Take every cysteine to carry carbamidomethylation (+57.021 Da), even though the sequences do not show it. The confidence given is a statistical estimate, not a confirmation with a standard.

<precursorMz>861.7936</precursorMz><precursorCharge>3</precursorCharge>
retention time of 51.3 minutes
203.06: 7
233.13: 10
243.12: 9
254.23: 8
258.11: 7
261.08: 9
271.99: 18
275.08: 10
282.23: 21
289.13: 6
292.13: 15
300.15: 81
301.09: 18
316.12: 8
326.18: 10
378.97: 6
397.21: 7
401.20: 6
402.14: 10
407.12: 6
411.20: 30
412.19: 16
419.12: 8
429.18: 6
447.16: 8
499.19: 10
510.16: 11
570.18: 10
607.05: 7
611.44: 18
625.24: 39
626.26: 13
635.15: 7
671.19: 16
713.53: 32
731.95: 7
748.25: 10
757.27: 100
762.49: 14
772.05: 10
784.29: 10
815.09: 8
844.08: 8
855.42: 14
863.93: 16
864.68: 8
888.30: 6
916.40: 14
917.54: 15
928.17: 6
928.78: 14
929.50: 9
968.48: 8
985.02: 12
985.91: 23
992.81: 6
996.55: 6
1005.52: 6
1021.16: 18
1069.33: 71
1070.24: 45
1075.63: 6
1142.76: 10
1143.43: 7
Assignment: GEIFPALEVDPGHPGVLALTASHQK (confidence 0.99)
Formula: C117H183N31O35 | Calculated mass: 2582.3493 Da | Matched intensity: 49% | Precursor neutral mass: 2582.359 Da
Annotated peaks: y2 275.08, y4 499.19, y5 570.18, y6 671.19, y7 784.29, y8 855.42, y9 968.48, y12^2+ 611.44, y15^2+ 757.27, y17^2+ 863.93, y18^2+ 928.78, y19^2+ 985.02, y21^2+ 1069.33, y21^3+ 713.53, y22^2+ 1142.76, b3 300.15, b4 447.16, y2-17 258.11, b3-18 282.23, a3 271.99

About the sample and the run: The sample derives from Bacillus subtilis subsp. subtilis NCIB 3610 = ATCC 6051 = DSM 10. The sample: strain: NCIB 3610; material: pellicle biofilm cells; time: 32 h. Enzymatic digestion was performed using trypsin. Note that fragmentation was by HCD. Fragments were measured at unit resolution, so match them within 0.5 m/z.